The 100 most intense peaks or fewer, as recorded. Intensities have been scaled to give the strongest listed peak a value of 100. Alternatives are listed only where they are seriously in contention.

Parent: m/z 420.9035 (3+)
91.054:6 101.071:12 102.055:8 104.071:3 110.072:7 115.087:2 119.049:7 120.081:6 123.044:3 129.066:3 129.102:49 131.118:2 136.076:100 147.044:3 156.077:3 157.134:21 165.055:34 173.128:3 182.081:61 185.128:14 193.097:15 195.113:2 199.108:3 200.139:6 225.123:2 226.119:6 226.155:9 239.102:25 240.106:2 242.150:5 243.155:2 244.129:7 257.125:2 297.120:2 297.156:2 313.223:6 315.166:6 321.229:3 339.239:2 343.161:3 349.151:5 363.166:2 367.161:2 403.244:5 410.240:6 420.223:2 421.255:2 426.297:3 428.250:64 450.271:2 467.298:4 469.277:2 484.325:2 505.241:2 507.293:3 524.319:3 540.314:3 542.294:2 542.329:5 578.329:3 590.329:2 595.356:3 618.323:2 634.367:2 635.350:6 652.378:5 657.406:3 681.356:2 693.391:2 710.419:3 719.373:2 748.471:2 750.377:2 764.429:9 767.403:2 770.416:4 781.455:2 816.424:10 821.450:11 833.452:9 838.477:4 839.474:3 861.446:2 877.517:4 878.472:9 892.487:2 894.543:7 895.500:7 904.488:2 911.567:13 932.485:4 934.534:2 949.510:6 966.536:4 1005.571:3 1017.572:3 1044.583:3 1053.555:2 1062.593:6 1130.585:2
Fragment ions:
182.081 y(1) +Y
239.102 y(2) +G
367.161 y(3) +Q
833.452 y(7)
185.128 b(2) +LA
313.223 b(3) +K
428.250 b(4) +D
894.543 b(8)
540.314 b(10)++ +QG
349.151 y(3)-H2O
719.373 y(6)-NH3
816.424 y(7)-NH3
1130.585 y(10)-NH3
410.240 b(4)-H2O
507.293 b(5)-H2O
748.471 b(7)-H2O
877.517 b(8)-NH3
1005.571 b(9)-NH3
1062.593 b(10)-NH3
157.134 a(2)
200.139 internal-AK
226.155 internal-PK
242.150 internal-LQ
244.129 internal-KD
257.125 internal-QQ
315.166 internal-AKD
339.239 internal-PKL
467.298 internal-PKLQ
469.277 internal-KDPK
595.356 internal-PKLQQ
652.378 internal-PKLQQG
101.071 imm Q
136.076 imm Y
240.106 y(2) isotope
Call: LAKDPKLQQGY
Reliability: 99%
Modified residues: none
Molecular formula: C57H93N15O17
Calculated mass: 1259.6874 Da
Precursor error: +1.0 ppm
Bonds covered: 6 of 10
Taxon: Homo sapiens
Order not fixed by the main ion series: L1-A2, P5-Q8

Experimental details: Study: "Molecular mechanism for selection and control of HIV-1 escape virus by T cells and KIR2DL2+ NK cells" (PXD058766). Species in the dataset: Homo sapiens and Human immunodeficiency virus 1. Sample conditions: strain: CD4.221-C*12:02; material: B lymphoblastoid cells; treatment: HIV-1 NL4-3 PolV472A infection; genotype: virus Pol V472A mutant; time: 3 days post infection; extract: HLA class I peptides (W6/32 immunoprecipitation); fraction: even fraction pool. Proteolytic digestion was not part of the sample preparation. The data come from Q Exactive HF.